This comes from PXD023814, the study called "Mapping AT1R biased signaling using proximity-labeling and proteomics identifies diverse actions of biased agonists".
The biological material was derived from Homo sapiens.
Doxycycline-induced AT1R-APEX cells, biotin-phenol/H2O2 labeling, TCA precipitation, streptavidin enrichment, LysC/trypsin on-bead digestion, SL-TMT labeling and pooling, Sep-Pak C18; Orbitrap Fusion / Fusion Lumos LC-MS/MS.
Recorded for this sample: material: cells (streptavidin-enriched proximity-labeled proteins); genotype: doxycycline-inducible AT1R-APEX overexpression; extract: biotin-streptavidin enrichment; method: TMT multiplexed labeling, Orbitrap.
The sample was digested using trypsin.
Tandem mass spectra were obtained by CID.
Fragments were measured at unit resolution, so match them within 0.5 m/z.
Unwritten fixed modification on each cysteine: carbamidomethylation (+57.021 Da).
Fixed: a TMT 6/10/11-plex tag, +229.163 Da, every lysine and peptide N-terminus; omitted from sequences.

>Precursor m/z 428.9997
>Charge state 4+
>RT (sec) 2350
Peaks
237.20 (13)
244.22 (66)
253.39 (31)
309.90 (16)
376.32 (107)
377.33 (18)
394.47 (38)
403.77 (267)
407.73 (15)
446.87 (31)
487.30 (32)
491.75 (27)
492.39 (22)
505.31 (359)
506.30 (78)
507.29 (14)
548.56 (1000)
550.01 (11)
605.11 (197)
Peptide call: VCEHLNLLEK
How sure: 90%
Modifications: only the fixed ones; Elemental formula: C70[13C]8H131N17[15N]2O21S; Mass error: +0.0 ppm; Share of listed intensity explained: 79%; Bonds covered: 3 of 9
Assigned peaks: 548.56: y7++ or b7++ | 505.31: y2+ | 605.11: b8++ | 376.32: y1+ | 506.30: y2+ 13C | 487.30: y2-H2O+ | 253.39: y2++ | 491.75: b6++ | 377.33: y1+ 13C